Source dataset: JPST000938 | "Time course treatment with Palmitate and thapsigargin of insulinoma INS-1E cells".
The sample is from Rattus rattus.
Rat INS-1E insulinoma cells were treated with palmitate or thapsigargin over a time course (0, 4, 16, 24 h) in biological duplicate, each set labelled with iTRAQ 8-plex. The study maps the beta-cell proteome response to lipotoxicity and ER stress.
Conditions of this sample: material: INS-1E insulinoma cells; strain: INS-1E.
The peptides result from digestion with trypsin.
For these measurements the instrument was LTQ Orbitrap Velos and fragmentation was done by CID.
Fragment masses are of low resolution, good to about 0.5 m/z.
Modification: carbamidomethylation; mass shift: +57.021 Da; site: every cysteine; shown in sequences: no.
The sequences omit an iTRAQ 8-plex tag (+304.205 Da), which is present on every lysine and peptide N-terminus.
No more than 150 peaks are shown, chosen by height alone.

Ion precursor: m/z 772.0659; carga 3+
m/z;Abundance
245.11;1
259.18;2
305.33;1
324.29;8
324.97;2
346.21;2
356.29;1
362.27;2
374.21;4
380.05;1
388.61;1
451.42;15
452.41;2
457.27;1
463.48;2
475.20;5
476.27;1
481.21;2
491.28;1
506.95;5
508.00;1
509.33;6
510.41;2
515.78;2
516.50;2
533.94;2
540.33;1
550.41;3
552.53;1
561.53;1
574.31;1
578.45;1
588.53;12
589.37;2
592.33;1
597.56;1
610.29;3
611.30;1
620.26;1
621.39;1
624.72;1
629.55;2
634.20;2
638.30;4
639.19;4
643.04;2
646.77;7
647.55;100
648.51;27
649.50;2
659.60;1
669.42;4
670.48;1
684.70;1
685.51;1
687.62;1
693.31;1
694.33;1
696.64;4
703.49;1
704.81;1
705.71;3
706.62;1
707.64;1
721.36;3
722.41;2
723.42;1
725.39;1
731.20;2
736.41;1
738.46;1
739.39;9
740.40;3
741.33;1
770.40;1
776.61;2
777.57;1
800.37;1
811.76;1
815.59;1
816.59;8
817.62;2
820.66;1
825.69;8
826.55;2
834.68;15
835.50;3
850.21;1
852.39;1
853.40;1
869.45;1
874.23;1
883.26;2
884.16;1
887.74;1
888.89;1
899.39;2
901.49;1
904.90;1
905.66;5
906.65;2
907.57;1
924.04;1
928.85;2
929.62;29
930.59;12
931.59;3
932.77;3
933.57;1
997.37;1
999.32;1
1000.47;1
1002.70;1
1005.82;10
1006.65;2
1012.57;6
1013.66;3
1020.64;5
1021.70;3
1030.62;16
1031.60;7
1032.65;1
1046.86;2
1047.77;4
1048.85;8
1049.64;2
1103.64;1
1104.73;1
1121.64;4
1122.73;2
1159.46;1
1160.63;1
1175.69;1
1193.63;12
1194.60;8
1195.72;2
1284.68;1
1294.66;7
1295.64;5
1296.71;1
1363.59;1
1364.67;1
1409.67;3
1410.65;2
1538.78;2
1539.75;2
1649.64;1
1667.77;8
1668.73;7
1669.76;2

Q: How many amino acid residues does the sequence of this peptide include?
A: Peptide length = 14 residues.

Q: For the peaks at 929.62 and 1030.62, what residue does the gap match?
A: Peak-to-peak difference 101.00; matches threonine (T), residue mass 101.05.

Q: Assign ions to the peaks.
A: 451.42 (y1) | 550.41 (y2) | 647.55 (y3) | 324.29 (y3^2) | 776.61 (y4) | 905.66 (y5) | 1020.64 (y6) | 1121.64 (y7) | 362.27 (b1) | 509.33 (b2) | 669.42 (b3) | 816.59 (b4) | 929.62 (b5) | 1030.62 (b6) | 1193.63 (b7) | 1294.66 (b8) | 1409.67 (b9) | 1667.77 (b11) | 834.68 (b11^2) | 1012.57 (b6-H2O) | 588.53 (b7-H2O^2) | 825.69 (b11-H2O^2) | 452.41 (y1+i) | 510.41 (b2+i) | 648.51 (y3+i) | 670.48 (b3+i) | 777.57 (y4+i) | 817.62 (b4+i) | 906.65 (y5+i) | 930.59 (b5+i) | 1013.66 (b6-H2O+i) | 1021.70 (y6+i) | 1031.60 (b6+i) | 1122.73 (y7+i) | 1194.60 (b7+i) | 1295.64 (b8+i) | 1410.65 (b9+i) | 1668.73 (b11+i)

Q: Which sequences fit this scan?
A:
#1 GFCFITYTDEEPVK [very strong]

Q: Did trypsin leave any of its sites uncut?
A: None were missed.

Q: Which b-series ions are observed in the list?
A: b1, b2, b3, b4, b5, b6, b7, b8, b9 and b11.

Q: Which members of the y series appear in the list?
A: y1, y2, y3, y4, y5, y6 and y7.

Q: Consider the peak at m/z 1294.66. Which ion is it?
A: Peak m/z 1294.66 -> b8: the first 8 residues (GFCFITYT), charge 1+.